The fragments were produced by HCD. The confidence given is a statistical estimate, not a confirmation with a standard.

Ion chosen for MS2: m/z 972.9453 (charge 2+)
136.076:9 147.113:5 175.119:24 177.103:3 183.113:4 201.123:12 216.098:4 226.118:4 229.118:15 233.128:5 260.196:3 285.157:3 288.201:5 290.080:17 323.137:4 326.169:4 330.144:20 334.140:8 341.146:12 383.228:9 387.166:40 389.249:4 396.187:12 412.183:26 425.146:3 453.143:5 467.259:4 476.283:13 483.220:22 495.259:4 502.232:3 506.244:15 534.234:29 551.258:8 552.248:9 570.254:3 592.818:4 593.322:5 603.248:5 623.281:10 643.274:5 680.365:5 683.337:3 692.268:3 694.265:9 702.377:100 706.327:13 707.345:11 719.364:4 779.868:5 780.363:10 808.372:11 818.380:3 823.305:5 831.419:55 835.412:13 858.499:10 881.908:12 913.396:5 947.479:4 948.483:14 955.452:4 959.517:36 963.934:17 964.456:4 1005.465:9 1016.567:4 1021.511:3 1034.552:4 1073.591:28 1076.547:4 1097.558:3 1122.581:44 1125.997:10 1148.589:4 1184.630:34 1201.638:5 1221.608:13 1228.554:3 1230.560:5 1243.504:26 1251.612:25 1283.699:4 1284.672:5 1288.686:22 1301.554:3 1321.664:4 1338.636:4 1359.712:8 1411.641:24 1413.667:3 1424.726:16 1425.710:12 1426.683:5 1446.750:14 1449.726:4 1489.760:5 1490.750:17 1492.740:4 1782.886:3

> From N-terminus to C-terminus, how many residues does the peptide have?
The peptide is 16 residues long.

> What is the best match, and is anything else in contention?
(pyro)-QAFGFC(cam)EYKEPESTLR
Probability: 99%

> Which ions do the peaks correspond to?
y1 175.12
y2 288.20
y3 389.25
y4 476.28
y6 702.38
y7 831.42
y8 959.52
y9 1122.58
y10 1251.61
y11 1411.64
y11++ 706.33
y12++ 779.87
y13++ 808.37
y14++ 881.91
b3 330.14
b4 387.17
b5 534.23
b6 694.27
b7 823.31
b10 1243.50
precursor-H2O++ 963.93
internal C(cam)E 290.08
internal C(cam)EY 453.14
Imm-Y 136.08

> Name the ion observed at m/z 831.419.
The signal at m/z 831.419 corresponds to y7, namely the last 7 residues (EPESTLR), charge 1+.

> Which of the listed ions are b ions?
b3, b4, b5, b6, b7 and b10.

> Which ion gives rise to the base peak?
Peak m/z 702.377 -> y6: the last 6 residues (PESTLR), charge 1+.

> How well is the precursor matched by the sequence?
The calculated value is m/z 972.9435, and the resulting error is +1.9 ppm.